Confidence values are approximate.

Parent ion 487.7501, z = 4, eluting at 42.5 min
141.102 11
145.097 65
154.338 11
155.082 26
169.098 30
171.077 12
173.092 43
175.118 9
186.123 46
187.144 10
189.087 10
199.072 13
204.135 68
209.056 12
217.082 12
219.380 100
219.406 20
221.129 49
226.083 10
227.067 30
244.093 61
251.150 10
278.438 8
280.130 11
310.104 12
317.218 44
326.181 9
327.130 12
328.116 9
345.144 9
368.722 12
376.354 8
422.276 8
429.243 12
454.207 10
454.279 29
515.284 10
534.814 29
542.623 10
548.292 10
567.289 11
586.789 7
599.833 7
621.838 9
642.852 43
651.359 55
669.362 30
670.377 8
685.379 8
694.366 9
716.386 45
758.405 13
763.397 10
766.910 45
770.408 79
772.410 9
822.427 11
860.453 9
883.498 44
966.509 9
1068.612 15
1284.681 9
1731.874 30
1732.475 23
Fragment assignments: 204.14 y2 +GK, 317.22 y3 +L, 454.28 y4 +H, 669.36 y6 +NT, 770.41 y7 +T, 883.50 y8 +L, 1068.61 y9 +K(cam), 534.81 y9 2+, 1284.68 y11 +SE, 642.85 y11 2+, 716.39 y12 2+ +F, 766.91 y13 2+ +T, 173.09 b2 +AT, 186.12 y2-H2O, 651.36 y6-H2O, 326.18 y6-H2O 2+, 758.41 y13-NH3 2+, 822.43 y14-NH3 2+, 155.08 b2-H2O, 145.10 a2, 189.09 int(TD-CO), 199.07 int(TD-H2O), 217.08 int(TD), 244.09 int(DQ), 251.15 int(HL), 454.21 int(TNTH), 515.28 int(SEK(cam)L)
Assignment: ATDQTFSEK(cam)LTNTHLGK
Match probability: 0.90
Calculated monoisotopic mass: 1946.9698 Da
Precursor error: +0.8 ppm
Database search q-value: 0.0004
Neutral mass: 1946.971 Da
Order not fixed by the main ion series: A1-T2, D3-Q4, S7-E8, N12-T13, G16-K17

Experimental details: The biological source of the sample is Drosophila melanogaster. The sample: material: flight muscle. Digestion of the proteins employed trypsin. Which instrument and fragmentation? Q Exactive HF and HCD.